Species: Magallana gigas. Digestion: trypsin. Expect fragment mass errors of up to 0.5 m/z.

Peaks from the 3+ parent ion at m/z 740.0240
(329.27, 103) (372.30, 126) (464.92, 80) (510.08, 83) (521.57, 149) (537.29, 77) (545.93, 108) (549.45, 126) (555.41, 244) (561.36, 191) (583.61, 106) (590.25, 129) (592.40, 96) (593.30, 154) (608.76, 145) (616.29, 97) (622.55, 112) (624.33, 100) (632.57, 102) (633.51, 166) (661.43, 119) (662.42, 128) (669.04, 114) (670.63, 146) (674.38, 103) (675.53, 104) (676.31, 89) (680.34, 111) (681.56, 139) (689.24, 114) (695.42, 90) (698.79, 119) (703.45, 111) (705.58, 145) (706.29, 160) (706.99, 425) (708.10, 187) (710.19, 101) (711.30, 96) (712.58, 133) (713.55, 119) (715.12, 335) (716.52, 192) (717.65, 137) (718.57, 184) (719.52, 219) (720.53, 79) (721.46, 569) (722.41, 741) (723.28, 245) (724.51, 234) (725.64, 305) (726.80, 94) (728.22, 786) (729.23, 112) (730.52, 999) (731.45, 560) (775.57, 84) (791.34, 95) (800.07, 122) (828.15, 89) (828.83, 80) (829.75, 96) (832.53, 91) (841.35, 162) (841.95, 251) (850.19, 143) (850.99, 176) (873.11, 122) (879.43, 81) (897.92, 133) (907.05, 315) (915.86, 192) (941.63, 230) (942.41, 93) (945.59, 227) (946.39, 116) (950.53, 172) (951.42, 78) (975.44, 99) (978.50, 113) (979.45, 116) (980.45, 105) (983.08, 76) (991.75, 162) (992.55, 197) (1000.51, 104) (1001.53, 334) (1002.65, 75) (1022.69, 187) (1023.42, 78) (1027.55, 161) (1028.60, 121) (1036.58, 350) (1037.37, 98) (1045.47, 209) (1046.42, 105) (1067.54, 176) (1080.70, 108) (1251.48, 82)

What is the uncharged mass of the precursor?
First m/z − 1.00728, then × 3: 2217.050 Da.

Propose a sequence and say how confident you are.
RGDREESFSSSTASTTLSTAK - 0.99

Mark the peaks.
329.27: b3, 372.30: b6++, 670.63: b12++, 721.46: y7, 800.07: b15++, 879.43: y9, 907.05: b17++, 945.59: y18++, 950.53: b18++, 1036.58: b20++, 1067.54: y11

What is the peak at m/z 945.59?
m/z 945.59 is labelled y18++, which refers to the last 18 residues (REESFSSSTASTTLSTAK), charge 2+.

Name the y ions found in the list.
y7, y9, y11 and y18.